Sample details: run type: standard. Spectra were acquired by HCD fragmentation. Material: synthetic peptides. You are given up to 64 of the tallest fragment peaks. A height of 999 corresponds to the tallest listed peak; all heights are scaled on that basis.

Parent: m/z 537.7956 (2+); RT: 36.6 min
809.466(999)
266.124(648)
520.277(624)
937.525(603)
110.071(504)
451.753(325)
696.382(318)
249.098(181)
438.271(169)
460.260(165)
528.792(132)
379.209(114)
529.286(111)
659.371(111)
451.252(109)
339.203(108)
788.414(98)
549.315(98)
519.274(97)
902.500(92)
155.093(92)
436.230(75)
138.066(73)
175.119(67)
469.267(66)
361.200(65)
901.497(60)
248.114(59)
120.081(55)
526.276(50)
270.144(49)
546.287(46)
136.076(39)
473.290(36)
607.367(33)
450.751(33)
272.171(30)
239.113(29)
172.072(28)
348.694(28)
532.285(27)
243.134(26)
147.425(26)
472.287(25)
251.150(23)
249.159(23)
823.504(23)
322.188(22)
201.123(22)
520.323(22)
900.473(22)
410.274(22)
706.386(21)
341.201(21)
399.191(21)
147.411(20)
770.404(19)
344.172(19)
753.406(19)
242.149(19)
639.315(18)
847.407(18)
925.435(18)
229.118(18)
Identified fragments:
m/z 809.466: y6
m/z 266.124: b2
m/z 937.525: y7
m/z 110.071: immonium H
m/z 696.382: y5
m/z 249.098: b2-NH3
m/z 528.792: precursor-H2O^2
m/z 379.209: b3
m/z 529.286: precursor-NH3^2
m/z 549.315: y4
m/z 436.230: y3
m/z 175.119: y1
m/z 469.267: y7^2
m/z 361.200: b3-H2O
m/z 248.114: b2-H2O
m/z 120.081: immonium F
m/z 526.276: b4
m/z 348.694: y5^2
m/z 532.285: y4-NH3
m/z 322.188: y2
m/z 900.473: b7
m/z 753.406: b6
m/z 242.149: QL internal
Peptide candidates:
  HQLFINFR - almost certain, 99%
Modifications: none
Elemental formula: C51H75N15O11
Mass error: -0.4 ppm
Explained intensity: 60%
Cleavages seen: 7 of 7